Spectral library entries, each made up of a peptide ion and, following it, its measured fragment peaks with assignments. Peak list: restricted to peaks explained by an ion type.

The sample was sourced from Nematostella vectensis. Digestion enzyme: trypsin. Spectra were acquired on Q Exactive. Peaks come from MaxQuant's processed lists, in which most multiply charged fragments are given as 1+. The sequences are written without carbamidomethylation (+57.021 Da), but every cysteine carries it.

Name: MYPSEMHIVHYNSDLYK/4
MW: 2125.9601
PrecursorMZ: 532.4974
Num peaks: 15
147.113 295 y1
267.115 999 a2
310.176 155 y2
423.260 125 y3
582.232 204 internal PSEMH
694.850 94 y11^2
739.364 122 y6
824.891 110 y13^2
902.422 232 y7
1039.483 390 y8
1138.549 216 y9
1251.635 111 y10
1519.741 151 y12
1735.807 580 y14
1832.861 593 y15
Match probability: 99%